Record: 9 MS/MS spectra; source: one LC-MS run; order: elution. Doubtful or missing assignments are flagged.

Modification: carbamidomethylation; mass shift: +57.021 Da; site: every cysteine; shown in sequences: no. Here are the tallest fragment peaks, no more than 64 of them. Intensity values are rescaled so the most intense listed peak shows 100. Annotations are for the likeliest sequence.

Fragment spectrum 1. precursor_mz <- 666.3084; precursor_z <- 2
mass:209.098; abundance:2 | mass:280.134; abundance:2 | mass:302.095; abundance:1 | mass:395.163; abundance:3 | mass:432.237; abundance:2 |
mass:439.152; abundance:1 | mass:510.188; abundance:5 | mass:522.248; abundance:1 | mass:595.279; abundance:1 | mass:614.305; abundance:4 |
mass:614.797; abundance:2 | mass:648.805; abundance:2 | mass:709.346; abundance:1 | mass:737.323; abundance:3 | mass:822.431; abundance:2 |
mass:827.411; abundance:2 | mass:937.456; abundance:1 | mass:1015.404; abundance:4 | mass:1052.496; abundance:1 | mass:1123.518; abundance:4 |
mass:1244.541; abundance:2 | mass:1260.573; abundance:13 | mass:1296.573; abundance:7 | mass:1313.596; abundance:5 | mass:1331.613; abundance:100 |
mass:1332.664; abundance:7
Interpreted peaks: [(209.10, "b_2"), (280.13, "b_3"), (302.10, "internal ADD"), (395.16, "b_4"), (432.24, "y_4"), (439.15, "internal HADD"), (510.19, "b_5"), (709.35, "y_6"), (737.32, "b_7"), (822.43, "y_7"), (937.46, "y_8"), (1015.40, "b_9"), (1052.50, "y_9"), (1123.52, "y_10"), (1260.57, "y_11"), (1331.61, "prec")]
Top hit: AHADDINYDVAK (99%)
Elemental formula: C57H86N16O21
Precursor mass error: -9.8 ppm

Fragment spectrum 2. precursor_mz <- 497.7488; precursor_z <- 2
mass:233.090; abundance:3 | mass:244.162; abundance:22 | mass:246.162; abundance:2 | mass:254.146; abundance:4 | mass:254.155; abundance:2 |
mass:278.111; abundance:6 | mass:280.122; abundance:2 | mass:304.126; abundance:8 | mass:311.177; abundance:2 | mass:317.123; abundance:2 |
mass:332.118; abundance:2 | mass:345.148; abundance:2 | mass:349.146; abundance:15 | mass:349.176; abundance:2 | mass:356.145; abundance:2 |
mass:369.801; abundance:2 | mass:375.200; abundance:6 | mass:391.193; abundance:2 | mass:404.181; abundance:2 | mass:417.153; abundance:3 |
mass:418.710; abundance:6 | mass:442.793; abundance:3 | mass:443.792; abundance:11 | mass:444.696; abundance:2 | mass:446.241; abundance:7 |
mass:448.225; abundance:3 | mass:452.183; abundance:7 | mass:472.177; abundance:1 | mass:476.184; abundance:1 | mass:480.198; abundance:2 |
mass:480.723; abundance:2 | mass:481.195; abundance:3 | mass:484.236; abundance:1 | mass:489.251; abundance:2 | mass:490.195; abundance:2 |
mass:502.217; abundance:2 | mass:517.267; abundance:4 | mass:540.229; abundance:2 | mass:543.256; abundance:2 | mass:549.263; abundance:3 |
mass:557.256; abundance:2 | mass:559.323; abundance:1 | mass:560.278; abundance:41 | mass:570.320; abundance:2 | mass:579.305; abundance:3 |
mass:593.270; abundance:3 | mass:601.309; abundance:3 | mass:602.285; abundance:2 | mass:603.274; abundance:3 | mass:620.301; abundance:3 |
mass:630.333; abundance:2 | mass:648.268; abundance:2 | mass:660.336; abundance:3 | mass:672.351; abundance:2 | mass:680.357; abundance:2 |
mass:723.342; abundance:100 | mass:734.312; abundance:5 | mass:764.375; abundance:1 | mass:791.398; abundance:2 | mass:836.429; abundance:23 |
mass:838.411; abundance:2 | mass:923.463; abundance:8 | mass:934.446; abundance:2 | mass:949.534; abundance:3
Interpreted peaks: [(244.16, "y_2"), (254.15, "b_3-H2O"), (278.11, "internal YN"), (317.12, "internal NAM"), (349.15, "internal YNA"), (375.20, "y_3"), (391.19, "internal IYN"), (418.71, "y_7^2"), (446.24, "y_4"), (543.26, "y_5-NH3"), (549.26, "b_5"), (560.28, "y_5"), (602.29, "b_6-H2O"), (603.27, "b_6-NH3"), (620.30, "b_6"), (723.34, "y_6"), (734.31, "b_7-NH3"), (836.43, "y_7"), (923.46, "y_8")]
Top hit: ASIYNAMPK (99%)
Elemental formula: C44H71N11O13S
Precursor mass error: -12.4 ppm

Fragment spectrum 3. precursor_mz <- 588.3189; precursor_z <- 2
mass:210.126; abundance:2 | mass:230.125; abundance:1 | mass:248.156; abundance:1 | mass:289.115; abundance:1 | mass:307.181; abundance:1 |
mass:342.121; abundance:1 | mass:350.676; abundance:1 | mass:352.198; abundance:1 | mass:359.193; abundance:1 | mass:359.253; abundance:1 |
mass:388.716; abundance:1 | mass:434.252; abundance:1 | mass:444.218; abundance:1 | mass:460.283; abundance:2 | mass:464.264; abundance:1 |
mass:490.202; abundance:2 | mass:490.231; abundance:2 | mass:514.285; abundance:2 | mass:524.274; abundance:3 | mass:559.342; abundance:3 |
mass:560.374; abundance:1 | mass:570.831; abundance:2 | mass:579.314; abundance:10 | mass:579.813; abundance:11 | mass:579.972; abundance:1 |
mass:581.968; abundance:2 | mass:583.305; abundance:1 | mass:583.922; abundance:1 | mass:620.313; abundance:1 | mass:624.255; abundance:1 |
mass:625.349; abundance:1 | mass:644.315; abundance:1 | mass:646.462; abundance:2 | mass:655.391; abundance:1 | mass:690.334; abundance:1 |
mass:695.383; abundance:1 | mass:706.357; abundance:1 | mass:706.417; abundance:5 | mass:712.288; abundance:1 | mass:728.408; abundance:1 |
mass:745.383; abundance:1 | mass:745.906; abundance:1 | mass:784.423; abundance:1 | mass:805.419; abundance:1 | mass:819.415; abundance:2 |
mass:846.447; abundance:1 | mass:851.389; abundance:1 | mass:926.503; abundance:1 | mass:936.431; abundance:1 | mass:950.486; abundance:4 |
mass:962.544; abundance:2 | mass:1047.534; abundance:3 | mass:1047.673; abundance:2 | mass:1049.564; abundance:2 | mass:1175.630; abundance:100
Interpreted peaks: [(460.28, "y_4"), (524.27, "y_9^2"), (579.31, "prec-H2O^2"), (579.81, "prec-H2O^2 M+1"), (706.42, "y_6"), (950.49, "y_8"), (1047.53, "y_9"), (1175.63, "prec")]
Top hit: KPEDFVTIAR (90%)
Elemental formula: C53H86N14O16
Precursor mass error: -9.7 ppm

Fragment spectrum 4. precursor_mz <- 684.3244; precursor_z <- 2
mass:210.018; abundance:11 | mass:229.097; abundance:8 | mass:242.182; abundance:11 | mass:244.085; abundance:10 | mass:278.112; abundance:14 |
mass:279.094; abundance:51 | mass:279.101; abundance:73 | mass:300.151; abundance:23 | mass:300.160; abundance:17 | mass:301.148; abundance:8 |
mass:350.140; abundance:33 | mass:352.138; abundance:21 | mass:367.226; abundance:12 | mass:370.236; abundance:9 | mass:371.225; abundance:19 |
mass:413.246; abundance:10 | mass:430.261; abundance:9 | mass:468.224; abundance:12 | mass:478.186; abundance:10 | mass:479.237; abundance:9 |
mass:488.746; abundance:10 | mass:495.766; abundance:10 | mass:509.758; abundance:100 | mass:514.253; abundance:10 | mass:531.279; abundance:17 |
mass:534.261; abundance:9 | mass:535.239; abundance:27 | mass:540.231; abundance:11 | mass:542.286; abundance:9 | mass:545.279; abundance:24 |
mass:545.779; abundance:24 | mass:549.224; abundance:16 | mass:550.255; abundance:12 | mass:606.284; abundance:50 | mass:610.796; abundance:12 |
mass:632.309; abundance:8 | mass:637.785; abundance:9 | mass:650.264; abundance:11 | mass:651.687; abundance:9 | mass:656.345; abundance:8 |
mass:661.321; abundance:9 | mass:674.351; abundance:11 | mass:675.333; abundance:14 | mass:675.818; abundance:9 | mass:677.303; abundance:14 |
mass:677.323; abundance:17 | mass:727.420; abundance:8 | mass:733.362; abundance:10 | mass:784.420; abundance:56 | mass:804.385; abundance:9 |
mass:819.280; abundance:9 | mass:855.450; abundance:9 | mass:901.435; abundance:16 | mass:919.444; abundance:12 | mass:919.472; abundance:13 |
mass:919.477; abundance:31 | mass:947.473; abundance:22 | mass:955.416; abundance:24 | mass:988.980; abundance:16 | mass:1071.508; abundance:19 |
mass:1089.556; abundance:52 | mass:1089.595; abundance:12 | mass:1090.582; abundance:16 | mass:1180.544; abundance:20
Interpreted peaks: [(279.10, "y_2"), (300.15, "b_3"), (301.15, "internal KDG"), (350.14, "y_3"), (371.23, "internal EIK"), (413.25, "b_4"), (509.76, "b_10^2"), (545.28, "b_11^2"), (545.78, "b_11^2 M+1"), (610.80, "b_12^2"), (675.33, "prec-H2O^2"), (675.82, "prec-NH3^2"), (784.42, "b_8"), (947.47, "b_9"), (955.42, "y_9"), (1089.56, "b_11")]
Top hit: AVEIKDGAYAAME (99%)
Elemental formula: C59H94N14O21S
Precursor mass error: -7.0 ppm

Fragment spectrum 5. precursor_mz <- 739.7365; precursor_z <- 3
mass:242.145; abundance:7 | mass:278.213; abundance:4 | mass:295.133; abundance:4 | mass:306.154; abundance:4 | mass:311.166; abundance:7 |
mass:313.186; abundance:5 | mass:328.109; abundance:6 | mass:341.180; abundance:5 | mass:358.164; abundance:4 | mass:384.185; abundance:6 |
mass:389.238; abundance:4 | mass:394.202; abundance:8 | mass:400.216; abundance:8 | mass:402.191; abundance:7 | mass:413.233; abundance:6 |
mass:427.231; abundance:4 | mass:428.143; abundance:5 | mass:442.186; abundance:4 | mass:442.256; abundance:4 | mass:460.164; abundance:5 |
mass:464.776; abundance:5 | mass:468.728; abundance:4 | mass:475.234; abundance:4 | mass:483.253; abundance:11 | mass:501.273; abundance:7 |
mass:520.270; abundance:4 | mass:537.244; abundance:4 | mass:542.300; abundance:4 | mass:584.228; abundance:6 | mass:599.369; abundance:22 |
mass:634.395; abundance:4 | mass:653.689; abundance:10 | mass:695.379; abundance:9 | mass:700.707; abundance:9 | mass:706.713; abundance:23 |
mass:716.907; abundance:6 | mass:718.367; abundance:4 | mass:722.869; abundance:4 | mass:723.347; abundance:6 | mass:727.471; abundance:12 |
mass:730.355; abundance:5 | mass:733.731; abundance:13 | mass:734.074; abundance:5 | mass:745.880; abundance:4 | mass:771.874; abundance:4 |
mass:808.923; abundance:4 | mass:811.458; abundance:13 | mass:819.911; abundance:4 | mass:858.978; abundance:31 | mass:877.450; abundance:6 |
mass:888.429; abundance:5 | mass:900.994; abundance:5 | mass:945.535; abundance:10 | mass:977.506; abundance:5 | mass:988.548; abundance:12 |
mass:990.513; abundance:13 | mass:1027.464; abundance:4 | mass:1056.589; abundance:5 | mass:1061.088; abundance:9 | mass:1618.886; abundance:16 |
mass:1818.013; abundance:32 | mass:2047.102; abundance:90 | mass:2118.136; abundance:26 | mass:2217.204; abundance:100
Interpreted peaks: [(306.15, "internal PHA"), (311.17, "b_4-H2O"), (389.24, "y_3"), (400.22, "b_5"), (483.25, "b_6-H2O"), (501.27, "b_6"), (599.37, "y_5"), (706.71, "y_20^3"), (727.47, "y_6"), (733.73, "prec-H2O^3"), (734.07, "prec-NH3^3"), (745.88, "b_15^2"), (858.98, "y_15^2"), (900.99, "y_16-NH3^2"), (988.55, "y_18^2"), (1056.59, "y_9"), (1818.01, "y_16"), (2047.10, "y_19"), (2118.14, "y_20"), (2217.20, "prec")]
Top hit: VAASATPHAEILEEAKPILEK (45%); VAASATPHAEILEEAKPLLEK (45%)
These differ only by I and L, which have the same mass.

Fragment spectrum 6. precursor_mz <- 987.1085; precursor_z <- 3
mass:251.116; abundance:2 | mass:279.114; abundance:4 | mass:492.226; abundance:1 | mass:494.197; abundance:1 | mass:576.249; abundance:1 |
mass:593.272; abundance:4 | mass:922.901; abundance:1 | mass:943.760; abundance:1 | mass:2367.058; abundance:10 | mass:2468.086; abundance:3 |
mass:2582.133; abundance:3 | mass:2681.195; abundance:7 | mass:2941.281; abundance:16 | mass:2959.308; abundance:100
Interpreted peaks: [(279.11, "b_2"), (492.23, "b_4"), (576.25, "b_5-NH3"), (593.27, "b_5"), (2367.06, "y_22"), (2468.09, "y_23"), (2582.13, "y_24"), (2681.20, "y_25"), (2959.31, "prec")]
Top hit: MFVNTPNALEGNNTDKCDTAAADFQSK (60%)

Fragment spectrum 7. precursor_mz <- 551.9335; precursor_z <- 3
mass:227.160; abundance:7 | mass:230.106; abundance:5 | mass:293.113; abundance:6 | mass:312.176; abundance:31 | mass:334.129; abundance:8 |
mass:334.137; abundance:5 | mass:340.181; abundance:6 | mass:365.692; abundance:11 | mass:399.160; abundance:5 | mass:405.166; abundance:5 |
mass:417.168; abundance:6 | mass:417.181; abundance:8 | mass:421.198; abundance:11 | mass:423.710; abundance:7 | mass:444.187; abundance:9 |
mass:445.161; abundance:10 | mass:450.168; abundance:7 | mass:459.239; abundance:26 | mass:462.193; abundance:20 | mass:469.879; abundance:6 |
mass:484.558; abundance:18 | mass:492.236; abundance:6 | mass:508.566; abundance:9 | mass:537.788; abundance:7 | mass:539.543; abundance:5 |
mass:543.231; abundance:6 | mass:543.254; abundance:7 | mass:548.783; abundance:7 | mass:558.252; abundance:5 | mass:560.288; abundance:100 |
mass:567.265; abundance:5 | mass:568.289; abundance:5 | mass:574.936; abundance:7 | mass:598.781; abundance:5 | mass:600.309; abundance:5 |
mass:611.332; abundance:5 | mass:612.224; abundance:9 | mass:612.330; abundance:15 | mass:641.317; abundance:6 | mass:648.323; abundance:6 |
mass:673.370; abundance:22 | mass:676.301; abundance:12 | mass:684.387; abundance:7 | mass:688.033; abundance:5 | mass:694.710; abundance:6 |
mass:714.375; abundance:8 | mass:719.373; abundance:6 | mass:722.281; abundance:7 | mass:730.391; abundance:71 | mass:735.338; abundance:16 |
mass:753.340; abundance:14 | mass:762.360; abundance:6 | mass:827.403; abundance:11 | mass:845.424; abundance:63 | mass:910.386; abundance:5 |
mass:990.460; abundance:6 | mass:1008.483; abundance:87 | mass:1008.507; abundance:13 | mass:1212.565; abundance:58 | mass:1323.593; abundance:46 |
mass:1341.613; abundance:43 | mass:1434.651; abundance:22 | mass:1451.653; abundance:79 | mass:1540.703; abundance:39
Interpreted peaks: [(312.18, "y_2"), (334.14, "internal EGF"), (459.24, "y_3"), (462.19, "internal QEGF"), (543.25, "y_4-NH3"), (560.29, "y_4"), (673.37, "y_5"), (730.39, "y_6"), (735.34, "y_12^2"), (827.40, "y_7-H2O"), (845.42, "y_7"), (990.46, "y_8-H2O"), (1008.48, "y_8"), (1212.57, "y_10"), (1323.59, "y_11-H2O"), (1341.61, "y_11"), (1451.65, "y_12-H2O"), (1540.70, "y_13")]
Top hit: LAQEGFYDGLTFHR (99%)
Elemental formula: C76H108N20O22
Precursor mass error: -9.7 ppm

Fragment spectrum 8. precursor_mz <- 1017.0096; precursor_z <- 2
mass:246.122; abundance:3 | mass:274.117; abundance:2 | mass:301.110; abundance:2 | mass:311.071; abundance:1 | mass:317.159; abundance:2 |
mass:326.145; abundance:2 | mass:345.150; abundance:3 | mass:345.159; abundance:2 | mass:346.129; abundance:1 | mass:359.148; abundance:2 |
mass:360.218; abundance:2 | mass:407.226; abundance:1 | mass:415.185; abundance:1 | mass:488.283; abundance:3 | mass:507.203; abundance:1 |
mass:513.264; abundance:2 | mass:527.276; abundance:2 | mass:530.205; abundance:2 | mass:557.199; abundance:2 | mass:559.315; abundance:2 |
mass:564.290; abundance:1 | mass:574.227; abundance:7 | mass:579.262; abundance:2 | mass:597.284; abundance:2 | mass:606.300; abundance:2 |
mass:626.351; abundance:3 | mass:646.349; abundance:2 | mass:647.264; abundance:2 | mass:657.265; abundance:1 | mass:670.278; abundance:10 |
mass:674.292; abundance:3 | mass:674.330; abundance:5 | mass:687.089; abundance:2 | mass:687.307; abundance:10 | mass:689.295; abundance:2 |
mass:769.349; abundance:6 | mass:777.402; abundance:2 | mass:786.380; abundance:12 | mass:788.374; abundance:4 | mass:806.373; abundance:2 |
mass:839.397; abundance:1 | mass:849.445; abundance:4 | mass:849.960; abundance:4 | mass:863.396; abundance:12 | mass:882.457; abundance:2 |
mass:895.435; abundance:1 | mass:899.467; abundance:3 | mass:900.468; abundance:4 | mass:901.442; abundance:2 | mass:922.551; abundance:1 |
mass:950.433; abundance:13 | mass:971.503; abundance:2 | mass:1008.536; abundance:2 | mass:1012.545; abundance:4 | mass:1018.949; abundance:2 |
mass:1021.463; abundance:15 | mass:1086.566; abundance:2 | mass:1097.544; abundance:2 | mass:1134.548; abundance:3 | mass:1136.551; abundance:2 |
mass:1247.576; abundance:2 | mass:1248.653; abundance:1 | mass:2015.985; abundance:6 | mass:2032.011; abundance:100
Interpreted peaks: [(246.12, "a_2"), (274.12, "b_2"), (301.11, "internal AND"), (317.16, "a_3"), (345.16, "b_3"), (360.22, "y_4"), (488.28, "y_5"), (557.20, "b_5-NH3"), (559.32, "y_6"), (574.23, "b_5"), (646.35, "y_7"), (670.28, "b_6-NH3"), (687.31, "b_6"), (769.35, "b_7-NH3"), (786.38, "b_7"), (788.37, "y_8-H2O"), (806.37, "y_8"), (863.40, "y_9"), (899.47, "b_8"), (950.43, "y_10"), (1012.55, "b_9"), (1021.46, "y_11"), (1134.55, "y_12")]
Top hit: CIANDIVIIASGCSAQAAAK (99%)
Elemental formula: C84H145N25O29S2
Precursor mass error: -1.7 ppm

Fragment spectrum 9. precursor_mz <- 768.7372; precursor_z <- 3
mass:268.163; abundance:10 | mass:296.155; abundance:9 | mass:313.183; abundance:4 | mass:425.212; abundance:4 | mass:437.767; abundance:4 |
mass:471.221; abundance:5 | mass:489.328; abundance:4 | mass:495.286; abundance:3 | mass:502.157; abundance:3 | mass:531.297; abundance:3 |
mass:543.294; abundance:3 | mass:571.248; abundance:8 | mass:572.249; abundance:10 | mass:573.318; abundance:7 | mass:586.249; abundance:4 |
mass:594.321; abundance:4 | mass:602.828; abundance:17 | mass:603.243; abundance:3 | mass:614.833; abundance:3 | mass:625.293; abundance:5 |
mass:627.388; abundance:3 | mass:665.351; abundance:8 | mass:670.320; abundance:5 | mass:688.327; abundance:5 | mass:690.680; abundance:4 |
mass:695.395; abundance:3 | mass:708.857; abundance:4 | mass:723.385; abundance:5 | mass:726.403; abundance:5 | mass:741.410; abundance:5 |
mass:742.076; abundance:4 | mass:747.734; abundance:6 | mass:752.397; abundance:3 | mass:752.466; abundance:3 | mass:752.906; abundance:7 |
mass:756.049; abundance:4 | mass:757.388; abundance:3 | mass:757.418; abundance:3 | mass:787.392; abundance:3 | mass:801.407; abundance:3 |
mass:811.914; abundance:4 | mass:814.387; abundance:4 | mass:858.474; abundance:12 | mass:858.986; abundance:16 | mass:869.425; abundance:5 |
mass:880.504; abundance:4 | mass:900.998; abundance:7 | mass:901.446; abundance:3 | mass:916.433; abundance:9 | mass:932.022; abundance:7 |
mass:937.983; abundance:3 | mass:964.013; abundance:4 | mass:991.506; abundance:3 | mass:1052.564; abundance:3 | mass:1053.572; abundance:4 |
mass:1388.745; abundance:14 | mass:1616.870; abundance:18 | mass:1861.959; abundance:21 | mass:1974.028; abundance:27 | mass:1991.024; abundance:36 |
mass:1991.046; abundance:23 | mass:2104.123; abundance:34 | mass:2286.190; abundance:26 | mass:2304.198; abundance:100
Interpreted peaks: [(296.16, "b_3-H2O"), (313.18, "internal AIQ"), (437.77, "y_9^2"), (495.29, "y_10^2"), (543.29, "y_11-H2O^2"), (571.25, "b_5-H2O"), (594.32, "y_12-NH3^2"), (602.83, "y_12^2"), (627.39, "y_7-H2O"), (670.32, "b_6-H2O"), (688.33, "b_6"), (752.40, "y_15^2"), (801.41, "b_7"), (858.47, "y_17^2"), (916.43, "b_8"), (1052.56, "y_20^2"), (1388.75, "y_14"), (1616.87, "y_16"), (1974.03, "y_19-NH3"), (1991.05, "y_19"), (2104.12, "y_20"), (2304.20, "prec")]
Top hit: EAIQM[Oxidation]VLDALTNDKTGAIGSLK (90%)
Elemental formula: C98H170N26O35S
Precursor mass error: -6.3 ppm

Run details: Cleaved with trypsin.